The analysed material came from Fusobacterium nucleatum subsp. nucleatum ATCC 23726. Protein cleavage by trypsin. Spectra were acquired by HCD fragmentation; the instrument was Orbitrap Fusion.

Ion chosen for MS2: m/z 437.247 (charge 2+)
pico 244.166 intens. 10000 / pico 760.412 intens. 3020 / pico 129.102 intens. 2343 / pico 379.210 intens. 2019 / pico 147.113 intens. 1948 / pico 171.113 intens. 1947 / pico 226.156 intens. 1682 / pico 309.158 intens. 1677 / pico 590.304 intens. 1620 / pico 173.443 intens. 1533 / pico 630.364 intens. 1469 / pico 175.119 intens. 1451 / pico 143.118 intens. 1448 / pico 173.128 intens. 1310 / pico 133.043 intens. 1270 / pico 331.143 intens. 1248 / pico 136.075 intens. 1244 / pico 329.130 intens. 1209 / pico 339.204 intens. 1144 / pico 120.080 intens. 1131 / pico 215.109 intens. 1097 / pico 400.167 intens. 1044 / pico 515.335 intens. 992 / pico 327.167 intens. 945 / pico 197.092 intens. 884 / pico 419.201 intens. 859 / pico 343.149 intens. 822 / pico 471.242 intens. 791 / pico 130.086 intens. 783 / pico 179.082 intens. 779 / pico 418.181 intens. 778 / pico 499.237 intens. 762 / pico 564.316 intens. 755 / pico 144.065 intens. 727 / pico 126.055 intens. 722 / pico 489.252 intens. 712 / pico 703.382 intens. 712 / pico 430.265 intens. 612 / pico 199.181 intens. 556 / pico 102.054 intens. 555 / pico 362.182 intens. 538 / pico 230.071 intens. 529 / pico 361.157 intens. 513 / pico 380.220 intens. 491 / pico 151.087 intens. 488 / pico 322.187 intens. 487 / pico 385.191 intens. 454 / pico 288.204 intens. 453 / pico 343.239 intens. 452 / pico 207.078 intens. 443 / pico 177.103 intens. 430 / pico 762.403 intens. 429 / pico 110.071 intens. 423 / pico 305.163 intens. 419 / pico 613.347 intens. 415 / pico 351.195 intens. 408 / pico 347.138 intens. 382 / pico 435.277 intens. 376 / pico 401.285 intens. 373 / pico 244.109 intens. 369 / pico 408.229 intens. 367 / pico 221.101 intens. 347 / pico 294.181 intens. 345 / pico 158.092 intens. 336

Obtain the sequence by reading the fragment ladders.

From precursor m/z 437.247 and charge 2+, the neutral mass comes to 872.479 Da.

y series | from C-terminus | start H2O + H+ (19.018):
y1 147.113: +128.095 = K
y2 244.166: +97.053 = P
y3 343.239: +99.073 = V
y4 430.265: +87.026 = S
y5 590.304: +160.039 = C(+57.02)
y6 703.382: +113.078 = L/I
y7 760.412: +57.030 = G
The whole peptide (MH+) lies 113.07 above the last y ion, matching L/I

The matching peptide is IGLC(+57.02)SVPK; 872.479 Da is its calculated mass. The masses do not tell L from I, so that choice is not read from the ladders.

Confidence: high, 99%
Assigned peaks: 244.166 is y2, 760.412 is y7, 129.102 is y1-18, 147.113 is y1, 171.113 is b2, 226.156 is y2-18, 590.304 is y5, 143.118 is a2, 133.043 is C(cam) immonium, 331.143 is internal GLC(+57.02), 329.130 is internal C(+57.02)SV-18, 130.086 is y1-17, 703.382 is y6, 430.265 is y4, 361.157 is internal LC(+57.02)S, 343.239 is y3, 347.138 is internal C(+57.02)SV